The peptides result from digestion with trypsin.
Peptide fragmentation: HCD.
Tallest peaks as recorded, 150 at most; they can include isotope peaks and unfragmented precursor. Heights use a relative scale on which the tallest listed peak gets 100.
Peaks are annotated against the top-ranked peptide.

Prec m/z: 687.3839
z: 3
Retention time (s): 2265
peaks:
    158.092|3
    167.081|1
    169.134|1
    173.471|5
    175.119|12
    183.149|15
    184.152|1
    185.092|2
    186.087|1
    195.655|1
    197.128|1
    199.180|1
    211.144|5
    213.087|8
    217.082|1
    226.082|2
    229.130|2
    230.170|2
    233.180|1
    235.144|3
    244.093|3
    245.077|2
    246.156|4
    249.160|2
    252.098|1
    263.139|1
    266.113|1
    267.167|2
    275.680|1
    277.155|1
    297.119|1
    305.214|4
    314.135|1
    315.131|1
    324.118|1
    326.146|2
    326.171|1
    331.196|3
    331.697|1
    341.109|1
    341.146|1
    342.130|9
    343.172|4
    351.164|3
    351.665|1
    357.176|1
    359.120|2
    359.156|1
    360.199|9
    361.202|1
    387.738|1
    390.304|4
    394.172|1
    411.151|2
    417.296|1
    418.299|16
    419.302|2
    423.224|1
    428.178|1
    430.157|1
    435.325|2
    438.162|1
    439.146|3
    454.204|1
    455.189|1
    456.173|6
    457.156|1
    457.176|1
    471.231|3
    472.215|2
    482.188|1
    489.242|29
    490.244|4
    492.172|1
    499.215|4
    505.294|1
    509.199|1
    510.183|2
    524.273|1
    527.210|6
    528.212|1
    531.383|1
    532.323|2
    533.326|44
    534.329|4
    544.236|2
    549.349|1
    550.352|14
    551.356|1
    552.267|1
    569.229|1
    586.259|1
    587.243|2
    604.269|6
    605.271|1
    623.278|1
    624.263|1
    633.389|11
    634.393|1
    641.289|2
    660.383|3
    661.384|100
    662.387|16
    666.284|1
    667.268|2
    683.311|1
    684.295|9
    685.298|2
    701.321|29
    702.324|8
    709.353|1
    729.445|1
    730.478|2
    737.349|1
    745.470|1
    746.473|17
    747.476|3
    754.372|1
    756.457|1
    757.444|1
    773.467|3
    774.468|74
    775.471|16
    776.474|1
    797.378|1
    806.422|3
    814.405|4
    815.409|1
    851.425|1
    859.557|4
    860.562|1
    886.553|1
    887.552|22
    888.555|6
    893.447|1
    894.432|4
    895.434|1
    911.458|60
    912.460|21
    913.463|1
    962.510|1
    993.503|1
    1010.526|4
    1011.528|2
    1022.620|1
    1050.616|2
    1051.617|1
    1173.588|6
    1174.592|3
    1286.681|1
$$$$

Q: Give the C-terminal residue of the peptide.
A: The residue is arginine (R).

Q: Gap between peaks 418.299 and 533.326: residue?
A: A difference of 115.027 is observed; it matches aspartate (D), residue mass 115.027.

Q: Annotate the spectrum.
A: 175.119 is y1, 246.156 is y2, 360.199 is y3, 489.242 is y4, 604.269 is y5, 701.321 is y6, 351.164 is y6++, 814.405 is y7, 911.458 is y8, 1010.526 is y9, 1173.588 is y10, 1286.681 is y11, 418.299 is b1, 533.326 is b2, 661.384 is b3, 774.468 is b4, 887.552 is b5, 1050.616 is b6, 158.092 is y1-NH3, 229.130 is y2-NH3, 343.172 is y3-NH3, 471.231 is y4-H2O, 472.215 is y4-NH3, 586.259 is y5-H2O, 587.243 is y5-NH3, 683.311 is y6-H2O, 684.295 is y6-NH3, 797.378 is y7-NH3, 893.447 is y8-H2O, 894.432 is y8-NH3, 993.503 is y9-NH3, 756.457 is b4-H2O, 757.444 is b4-NH3, 390.304 is a1, 633.389 is a3, 746.473 is a4, 859.557 is a5, 1022.620 is a6, 169.134 is int VP-CO, 183.149 is int PL-CO, 185.092 is int PD-CO, 186.087 is int NA, 197.128 is int VP, 211.144 is int PL, 213.087 is int PD, 217.082 is int DE-CO, 235.144 is int YV-CO, 244.093 is int DQ, 245.077 is int DE, 249.160 is int IY-CO, 263.139 is int YV, 277.155 is int IY, 297.119 is int ENA-H2O, 315.131 is int ENA, 324.118 is int PDE-H2O, 326.171 is int LPD, 341.109 is int DEN-H2O, 342.130 is int PDE, 357.176 is int DQL, 359.120 is int DEN, 423.224 is int PLPD, 430.157 is int DENA, 456.173 is int PDEN, 527.210 is int PDENA, 552.267 is int PLPDE, 305.214 is tag ion, 184.152 is int PL-CO iso1, 351.665 is y6++ iso1, 361.202 is y3 iso1, 419.302 is b1 iso1, 457.176 is int PDEN iso1, 490.244 is y4 iso1, 528.212 is int PDENA iso1, 534.329 is b2 iso1, 605.271 is y5 iso1, 634.393 is a3 iso1, 662.387 is b3 iso1, 685.298 is y6-NH3 iso1, 702.324 is y6 iso1, 747.476 is a4 iso1, 775.471 is b4 iso1, 776.474 is b4 iso2, 815.409 is y7 iso1, 860.562 is a5 iso1, 888.555 is b5 iso1, 895.434 is y8-NH3 iso1, 912.460 is y8 iso1, 913.463 is y8 iso2, 1011.528 is y9 iso1, 1051.617 is b6 iso1, 1174.592 is y10 iso1

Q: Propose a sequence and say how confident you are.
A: (itraq8)-LDQLIYVPLPDENAR
Match confidence: 99%

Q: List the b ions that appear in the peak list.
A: b1, b2, b3, b4, b5 and b6.

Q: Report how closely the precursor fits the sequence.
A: Error +2.0 ppm vs. calculated m/z 687.3825.

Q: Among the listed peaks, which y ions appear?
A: y1, y2, y3, y4, y5, y6, y7, y8, y9, y10 and y11.

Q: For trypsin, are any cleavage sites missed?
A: None present.